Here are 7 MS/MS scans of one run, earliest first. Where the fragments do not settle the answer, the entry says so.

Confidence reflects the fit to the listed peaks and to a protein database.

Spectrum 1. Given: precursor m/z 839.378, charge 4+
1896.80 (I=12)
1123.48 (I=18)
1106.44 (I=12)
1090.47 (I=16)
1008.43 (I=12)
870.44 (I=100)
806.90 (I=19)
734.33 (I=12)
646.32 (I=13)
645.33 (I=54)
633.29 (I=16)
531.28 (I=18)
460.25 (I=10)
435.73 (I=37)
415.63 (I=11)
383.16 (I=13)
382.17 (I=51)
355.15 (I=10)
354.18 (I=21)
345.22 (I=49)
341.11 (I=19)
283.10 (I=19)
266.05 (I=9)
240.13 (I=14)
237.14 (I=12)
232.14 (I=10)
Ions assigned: 870.44 y8 | 645.33 y6 | 345.22 y3 | 435.73 y8^2 | 341.11 b3-18 | 531.28 y5 | 1090.47 b9 | 240.13 int(PAA) | 460.25 y4 | 232.14 y2
Peptide call: ENDVKPDYETPAAQC[Carbamidomethyl]AHLEDAEPQNADIGR selected as M+1
Confidence: low

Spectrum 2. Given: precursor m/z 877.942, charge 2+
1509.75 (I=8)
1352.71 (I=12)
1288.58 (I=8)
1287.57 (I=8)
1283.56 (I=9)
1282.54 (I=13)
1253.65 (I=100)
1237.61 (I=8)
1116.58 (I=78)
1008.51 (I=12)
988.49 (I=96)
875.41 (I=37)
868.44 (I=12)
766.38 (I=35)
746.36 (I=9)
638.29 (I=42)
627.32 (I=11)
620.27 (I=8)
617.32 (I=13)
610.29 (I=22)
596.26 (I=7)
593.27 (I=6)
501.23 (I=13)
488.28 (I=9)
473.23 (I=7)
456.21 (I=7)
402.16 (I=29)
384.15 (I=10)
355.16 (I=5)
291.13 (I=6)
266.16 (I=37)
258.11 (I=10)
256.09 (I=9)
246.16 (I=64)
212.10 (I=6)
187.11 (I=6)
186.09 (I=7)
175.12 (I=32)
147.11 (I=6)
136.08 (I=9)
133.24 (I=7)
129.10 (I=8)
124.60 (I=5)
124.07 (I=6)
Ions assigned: 1253.65 y10 | 988.49 y8 | 1116.58 y9 | 246.16 y2 | 638.29 b6 | 875.41 y7 | 266.16 int(HK) | 766.38 b7 | 175.12 y1 | 402.16 b4 | 610.29 a6 | 501.23 b5 | 617.32 y5 | 868.44 precursor-18^2 | 1008.51 b9 | 1352.71 y11 | 627.32 y10^2 | 384.15 b4-18 | 258.11 int(EQ) | 746.36 y6 | 256.09 b3-18 | 488.28 y4 | 620.27 b6-18 | 473.23 a5
Peptide call: GSEQVHKLEEELEAR selected as M+1
Confidence: high
Modified residues: none

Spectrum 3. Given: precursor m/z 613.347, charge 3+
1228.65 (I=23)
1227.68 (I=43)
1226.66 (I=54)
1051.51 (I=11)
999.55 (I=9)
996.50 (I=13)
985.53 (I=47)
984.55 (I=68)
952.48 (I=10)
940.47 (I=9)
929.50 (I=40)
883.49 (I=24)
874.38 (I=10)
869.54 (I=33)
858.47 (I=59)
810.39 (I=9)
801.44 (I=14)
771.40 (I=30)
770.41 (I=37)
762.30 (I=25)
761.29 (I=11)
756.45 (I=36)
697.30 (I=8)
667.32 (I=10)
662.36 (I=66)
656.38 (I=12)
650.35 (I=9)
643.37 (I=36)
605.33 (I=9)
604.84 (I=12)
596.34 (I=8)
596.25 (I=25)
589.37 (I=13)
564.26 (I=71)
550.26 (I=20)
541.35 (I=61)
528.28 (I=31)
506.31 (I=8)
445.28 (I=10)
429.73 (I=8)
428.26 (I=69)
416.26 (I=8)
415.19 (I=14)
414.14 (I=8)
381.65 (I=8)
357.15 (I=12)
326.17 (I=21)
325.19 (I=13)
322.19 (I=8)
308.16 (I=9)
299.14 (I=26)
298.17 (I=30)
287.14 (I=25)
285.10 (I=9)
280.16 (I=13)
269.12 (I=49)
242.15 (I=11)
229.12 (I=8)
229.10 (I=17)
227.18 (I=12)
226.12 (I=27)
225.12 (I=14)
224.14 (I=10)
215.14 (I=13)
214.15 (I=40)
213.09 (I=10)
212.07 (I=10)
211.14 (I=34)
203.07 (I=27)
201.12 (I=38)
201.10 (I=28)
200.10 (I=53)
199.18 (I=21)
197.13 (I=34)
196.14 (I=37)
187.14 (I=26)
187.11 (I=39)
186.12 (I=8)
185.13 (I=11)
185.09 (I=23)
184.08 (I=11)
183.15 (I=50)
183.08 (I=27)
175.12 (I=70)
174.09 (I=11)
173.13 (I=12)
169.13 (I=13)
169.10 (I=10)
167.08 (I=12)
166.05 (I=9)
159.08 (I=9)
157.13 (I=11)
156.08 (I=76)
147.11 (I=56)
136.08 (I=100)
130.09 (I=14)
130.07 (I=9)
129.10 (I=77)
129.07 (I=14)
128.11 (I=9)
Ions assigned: 129.10 y1-18 | 858.47 y9 | 147.11 y1 | 1226.66 y13 | 200.10 b2 | 269.12 b3-18 | 929.50 y10 | 183.08 b2-17 | 287.14 b3 | 801.44 y8 | 130.09 y1-17 | 589.37 y6 | 604.84 y13-18^2 | 605.33 y13-17^2 | 429.73 y9^2
Peptide call: AQSLPLPSLAGPDASVGKK selected as M+2
Confidence: fairly high
Modified residues: none
Species: Mus musculus

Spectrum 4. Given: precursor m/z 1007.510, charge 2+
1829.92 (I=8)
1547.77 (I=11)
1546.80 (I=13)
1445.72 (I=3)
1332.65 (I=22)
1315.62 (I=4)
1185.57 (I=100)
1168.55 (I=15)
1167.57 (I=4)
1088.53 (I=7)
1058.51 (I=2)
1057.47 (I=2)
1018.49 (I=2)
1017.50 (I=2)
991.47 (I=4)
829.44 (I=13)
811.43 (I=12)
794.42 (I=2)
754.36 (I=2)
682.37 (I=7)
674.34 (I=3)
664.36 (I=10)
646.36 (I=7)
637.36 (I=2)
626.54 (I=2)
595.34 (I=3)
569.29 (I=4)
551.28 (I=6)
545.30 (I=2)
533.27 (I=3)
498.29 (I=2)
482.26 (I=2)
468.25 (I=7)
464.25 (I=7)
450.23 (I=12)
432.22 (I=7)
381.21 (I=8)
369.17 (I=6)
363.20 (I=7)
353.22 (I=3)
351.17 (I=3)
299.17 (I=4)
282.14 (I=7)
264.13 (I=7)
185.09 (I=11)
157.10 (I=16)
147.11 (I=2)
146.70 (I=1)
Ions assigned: 1332.65 y10 | 664.36 b7-18 | 1829.92 y15 | 682.37 b7 | 551.28 b6-18 | 569.29 b6 | 1315.62 y10-17 | 1445.72 y11 | 674.34 y5-18 | 1057.47 y8
Peptide call: IAPESAIKFMAYEQ[Deamidated]MKR
Confidence: medium

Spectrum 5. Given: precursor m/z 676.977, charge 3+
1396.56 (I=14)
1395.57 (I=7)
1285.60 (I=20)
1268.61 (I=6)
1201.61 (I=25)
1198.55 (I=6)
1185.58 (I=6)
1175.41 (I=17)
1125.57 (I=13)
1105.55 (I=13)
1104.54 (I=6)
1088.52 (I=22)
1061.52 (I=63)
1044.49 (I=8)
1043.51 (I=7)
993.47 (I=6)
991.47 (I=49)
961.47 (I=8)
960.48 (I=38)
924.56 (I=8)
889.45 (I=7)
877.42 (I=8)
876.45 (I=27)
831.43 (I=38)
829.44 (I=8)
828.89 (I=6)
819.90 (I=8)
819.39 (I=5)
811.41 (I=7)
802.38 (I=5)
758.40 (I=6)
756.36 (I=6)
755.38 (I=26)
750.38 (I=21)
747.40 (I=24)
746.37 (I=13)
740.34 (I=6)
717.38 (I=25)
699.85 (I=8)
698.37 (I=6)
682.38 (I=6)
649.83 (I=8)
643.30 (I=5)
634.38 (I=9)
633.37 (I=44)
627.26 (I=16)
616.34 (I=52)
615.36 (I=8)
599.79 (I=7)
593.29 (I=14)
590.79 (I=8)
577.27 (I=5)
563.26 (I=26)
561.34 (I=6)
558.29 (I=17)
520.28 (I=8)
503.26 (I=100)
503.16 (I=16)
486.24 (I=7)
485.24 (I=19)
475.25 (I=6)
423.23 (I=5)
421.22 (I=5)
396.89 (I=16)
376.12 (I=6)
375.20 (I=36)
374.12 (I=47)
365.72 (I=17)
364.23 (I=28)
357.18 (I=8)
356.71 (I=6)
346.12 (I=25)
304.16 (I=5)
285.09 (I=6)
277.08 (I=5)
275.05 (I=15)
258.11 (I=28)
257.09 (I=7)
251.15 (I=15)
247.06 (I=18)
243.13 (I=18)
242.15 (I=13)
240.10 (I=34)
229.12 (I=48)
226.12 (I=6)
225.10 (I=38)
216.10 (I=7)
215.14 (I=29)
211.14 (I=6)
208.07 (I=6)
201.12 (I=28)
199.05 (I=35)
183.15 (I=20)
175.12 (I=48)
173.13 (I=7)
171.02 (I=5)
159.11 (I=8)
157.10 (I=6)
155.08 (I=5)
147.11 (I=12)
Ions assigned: 503.26 y4 | 1061.52 y9 | 616.34 y5 | 229.12 int(VE) | 175.12 y1 | 374.12 b3 | 960.48 y8 | 831.43 y7 | 225.10 int(SH) | 375.20 y3 | 240.10 int(EQ-18) | 215.14 int(TL) | 258.11 int(EQ) | 201.12 int(LS) | 755.38 y13-17^2 | 717.38 y6 | 346.12 a3 | 1285.60 y11 | 485.24 y4-18 | 247.06 a2 | 503.16 b4 | 275.05 b2 | 1396.56 b12-17 | 242.15 int(QL) | 1044.49 y9-17 | 699.85 y12^2 | 590.79 y10-18^2 | 819.90 y14-17^2 | 357.18 int(VEQ) | 486.24 y4-17 | 1043.51 y9-18 | 173.13 int(LS-28) | 1395.57 b12-18 | 599.79 y10^2 | 216.10 int(NT) | 819.39 y14-18^2 | 643.30 y11^2 | 304.16 y2
Peptide call: C[Pyro-carbamidomethyl]MVEQLSHTENTLQAER
Confidence: medium

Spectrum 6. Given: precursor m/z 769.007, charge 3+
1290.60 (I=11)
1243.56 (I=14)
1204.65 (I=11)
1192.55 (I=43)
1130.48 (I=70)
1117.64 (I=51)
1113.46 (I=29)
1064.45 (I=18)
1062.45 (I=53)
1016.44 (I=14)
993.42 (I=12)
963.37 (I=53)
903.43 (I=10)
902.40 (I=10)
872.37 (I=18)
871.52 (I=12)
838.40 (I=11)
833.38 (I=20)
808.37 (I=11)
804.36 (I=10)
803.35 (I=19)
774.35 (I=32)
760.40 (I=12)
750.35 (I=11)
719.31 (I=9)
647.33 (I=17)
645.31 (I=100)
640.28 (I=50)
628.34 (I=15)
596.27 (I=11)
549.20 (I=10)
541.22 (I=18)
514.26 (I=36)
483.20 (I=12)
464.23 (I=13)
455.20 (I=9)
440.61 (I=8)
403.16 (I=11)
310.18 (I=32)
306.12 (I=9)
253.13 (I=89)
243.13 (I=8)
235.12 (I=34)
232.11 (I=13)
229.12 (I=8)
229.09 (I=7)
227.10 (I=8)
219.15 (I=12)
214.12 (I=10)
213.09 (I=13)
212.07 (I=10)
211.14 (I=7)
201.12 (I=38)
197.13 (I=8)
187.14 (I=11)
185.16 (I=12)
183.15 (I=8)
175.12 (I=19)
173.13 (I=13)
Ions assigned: 645.31 y5 | 1130.48 y9 | 963.37 b7 | 1062.45 b8 | 640.28 b5 | 514.26 y4 | 310.18 y2 | 774.35 y6 | 1113.46 y9-17 | 833.38 y13^2 | 803.35 b6 | 541.22 b4 | 1243.56 y10 | 1016.44 y8 | 902.40 y7 | 214.12 int(NV) | 229.09 int(NN)
Peptide call: SW[Oxidation]HNVYC[Carbamidomethyl]VINNQEMGFYK
Confidence: medium

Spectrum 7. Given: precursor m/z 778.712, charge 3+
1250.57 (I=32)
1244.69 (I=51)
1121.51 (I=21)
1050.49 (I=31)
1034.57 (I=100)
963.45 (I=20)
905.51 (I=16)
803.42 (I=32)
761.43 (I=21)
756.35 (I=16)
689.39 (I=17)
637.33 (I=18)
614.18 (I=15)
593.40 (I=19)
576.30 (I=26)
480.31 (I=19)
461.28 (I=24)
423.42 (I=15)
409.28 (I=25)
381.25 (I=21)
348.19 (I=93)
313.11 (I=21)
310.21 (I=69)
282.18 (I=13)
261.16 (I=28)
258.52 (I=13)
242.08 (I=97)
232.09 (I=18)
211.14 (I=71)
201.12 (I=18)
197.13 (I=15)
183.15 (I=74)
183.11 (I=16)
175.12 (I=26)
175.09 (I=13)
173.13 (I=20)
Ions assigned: 242.08 b3-18 | 348.19 y3 | 183.15 int(PI-28) | 211.14 int(PI) | 310.21 int(PIV) | 1250.57 y11 | 803.42 y7 | 1050.49 y9 | 261.16 y2 | 576.30 y5 | 409.28 int(PIVV) | 461.28 y4 | 313.11 b4-18 | 1121.51 y10 | 381.25 int(APIV) | 963.45 y8 | 173.13 int(IS-28) | 593.40 int(PIVVAL) | 201.12 int(IS) | 232.09 a3 | 689.39 y6 | 183.11 int(IS-18) | 905.51 b10-18 | 282.18 int(API)
Peptide call: DGSAPIVVALC[Carbamidomethyl]EASC[Carbamidomethyl]NLDISNK selected as M+1
Confidence: fairly high
Modified residues: carbamidomethylation on C11 and carbamidomethylation on C15
Species: Mus musculus

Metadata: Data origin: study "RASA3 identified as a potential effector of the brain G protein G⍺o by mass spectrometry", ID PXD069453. The sample comes from Mus musculus. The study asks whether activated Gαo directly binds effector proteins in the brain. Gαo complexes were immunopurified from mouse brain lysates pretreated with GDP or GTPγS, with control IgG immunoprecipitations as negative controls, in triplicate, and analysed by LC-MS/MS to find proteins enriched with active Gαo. Conditions of this sample: material: whole brain lysate immunoprecipitate; treatment: anti-Gαo IP, GTPγS; dose: 100 µM nucleotide; extract: gel plug in-gel tryptic digest. Proteolysis was carried out with trypsin. The fragmentation method was HCD, and the measurements were made on Q Exactive Plus.